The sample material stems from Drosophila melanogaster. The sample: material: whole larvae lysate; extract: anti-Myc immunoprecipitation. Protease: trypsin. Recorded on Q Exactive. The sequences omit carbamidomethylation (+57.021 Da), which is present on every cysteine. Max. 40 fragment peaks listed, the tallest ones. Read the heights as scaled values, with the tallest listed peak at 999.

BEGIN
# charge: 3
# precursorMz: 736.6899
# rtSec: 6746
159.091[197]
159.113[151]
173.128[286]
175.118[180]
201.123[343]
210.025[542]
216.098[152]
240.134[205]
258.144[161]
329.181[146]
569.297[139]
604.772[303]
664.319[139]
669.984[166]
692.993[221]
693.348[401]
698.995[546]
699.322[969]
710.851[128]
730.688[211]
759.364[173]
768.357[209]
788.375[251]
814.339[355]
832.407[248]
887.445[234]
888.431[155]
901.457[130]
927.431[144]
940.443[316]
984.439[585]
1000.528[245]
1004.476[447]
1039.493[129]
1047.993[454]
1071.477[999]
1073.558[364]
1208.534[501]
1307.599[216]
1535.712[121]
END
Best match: ISGASEKDIVHSGLDYTMER, high
Precursor mass error: -2.3 ppm
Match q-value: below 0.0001
Protein match: Glutamate dehydrogenase, mitochondrial (Gdh, P54385)
Taxon: Drosophila melanogaster
Ions assigned: 1071.477 is y9; 699.322 is y5; 984.439 is y8; 698.995 is y19+++; 1208.534 is y10; 1047.993 is y19++; 1004.476 is y18++; 814.339 is y6; 201.123 is b2; 940.443 is y16++; 604.772 is y10++; 173.128 is a2; 788.375 is b8; 832.407 is y14++; 1000.528 is b10; 887.445 is b17++; 1307.599 is y11; 730.688 is p-H2O+++; 768.357 is y13++; 240.134 is b3-H2O; 175.118 is y1; 759.364 is y13-H2O++; 669.984 is y18+++; 258.144 is b3; 216.098 is int. SGA; 329.181 is b4; 927.431 is y7; 569.297 is b11++; 901.457 is b9; 710.851 is y12++; 1535.712 is y13